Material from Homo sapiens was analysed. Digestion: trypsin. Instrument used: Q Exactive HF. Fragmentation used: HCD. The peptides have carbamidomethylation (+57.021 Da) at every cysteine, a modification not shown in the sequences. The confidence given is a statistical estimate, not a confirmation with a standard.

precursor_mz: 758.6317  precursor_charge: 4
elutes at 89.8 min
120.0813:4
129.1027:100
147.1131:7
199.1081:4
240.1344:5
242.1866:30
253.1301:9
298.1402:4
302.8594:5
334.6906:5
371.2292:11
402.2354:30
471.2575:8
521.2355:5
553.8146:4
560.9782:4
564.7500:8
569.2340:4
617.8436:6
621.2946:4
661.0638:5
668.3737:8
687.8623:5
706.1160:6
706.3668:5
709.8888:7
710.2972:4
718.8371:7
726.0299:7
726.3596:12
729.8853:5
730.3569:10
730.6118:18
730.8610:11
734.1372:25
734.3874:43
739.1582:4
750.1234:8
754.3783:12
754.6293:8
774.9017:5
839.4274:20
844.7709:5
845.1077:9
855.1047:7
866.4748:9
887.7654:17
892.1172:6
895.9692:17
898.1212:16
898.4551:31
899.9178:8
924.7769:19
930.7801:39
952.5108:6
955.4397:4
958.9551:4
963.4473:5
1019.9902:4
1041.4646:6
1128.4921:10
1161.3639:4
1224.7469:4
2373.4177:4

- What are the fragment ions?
  147.1131: y1, 402.2354: y4, 569.2340: y5, 1041.4646: y9, 521.2355: y9 2+, 1128.4921: y10, 564.7500: y10 2+, 621.2946: y11 2+, 963.4473: y17 2+, 1019.9902: y18 2+, 887.7654: y24 3+, 930.7801: y25 3+, 730.3569: y26 4+, 242.1866: b2, 371.2292: b3, 553.8146: b10 2+, 617.8436: b11 2+, 774.9017: b14 2+, 839.4274: b15 2+, 895.9692: b16 2+, 952.5108: b17 2+, 129.1027: y1-H2O, 471.2575: y5-H3PO4, 734.1372: p-H3PO4 4+, 754.3783: p-NH3 4+, 730.6118: y26 4+ isotope, 730.8610: y26 4+ 2nd isotope, 734.3874: p-H3PO4 4+ isotope, 754.6293: p-NH3 4+ isotope

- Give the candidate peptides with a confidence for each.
  LKEGLDISHLQGQEELLSSQEKS[+79.9663]PGTK
Confidence in the match: 0.99
Lower-ranked matches: none close